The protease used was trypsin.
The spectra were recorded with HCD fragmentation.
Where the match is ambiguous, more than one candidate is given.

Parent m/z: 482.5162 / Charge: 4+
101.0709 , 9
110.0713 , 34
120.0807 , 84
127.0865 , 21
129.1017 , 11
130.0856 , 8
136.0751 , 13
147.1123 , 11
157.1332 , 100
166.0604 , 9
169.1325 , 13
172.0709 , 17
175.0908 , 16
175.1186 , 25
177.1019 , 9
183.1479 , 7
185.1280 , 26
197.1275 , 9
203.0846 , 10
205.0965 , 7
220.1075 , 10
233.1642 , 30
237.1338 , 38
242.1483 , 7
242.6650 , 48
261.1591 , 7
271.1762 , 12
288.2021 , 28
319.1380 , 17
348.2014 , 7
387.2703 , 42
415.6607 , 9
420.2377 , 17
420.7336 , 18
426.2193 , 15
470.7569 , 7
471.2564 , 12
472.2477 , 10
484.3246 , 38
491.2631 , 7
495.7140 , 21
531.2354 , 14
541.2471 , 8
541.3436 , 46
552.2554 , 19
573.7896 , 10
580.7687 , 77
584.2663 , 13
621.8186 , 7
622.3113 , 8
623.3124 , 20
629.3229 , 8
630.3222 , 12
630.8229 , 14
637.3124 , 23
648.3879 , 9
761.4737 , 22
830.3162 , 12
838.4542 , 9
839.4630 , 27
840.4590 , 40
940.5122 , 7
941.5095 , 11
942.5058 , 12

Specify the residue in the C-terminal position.
R, arginine.

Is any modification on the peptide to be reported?
No, none.

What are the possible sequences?
VHQEEETHLGILGPVIR (very high, 99%)

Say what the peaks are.
580.7687	b10^2+
242.6650	y4^2+
541.3436	y5
387.2703	y3
237.1338	b2
484.3246	y4
110.0713	H immonium
288.2021	y2
175.1186	y1
637.3124	b11^2+
495.7140	b8^2+
552.2554	b9^2+
271.1762	y5^2+
101.0709	Q immonium

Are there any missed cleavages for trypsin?
Missed cleavages: none.

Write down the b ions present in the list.
b2, b8, b9, b10 and b11.

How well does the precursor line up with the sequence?
Against the calculated m/z of 482.5154, the error is +1.8 ppm.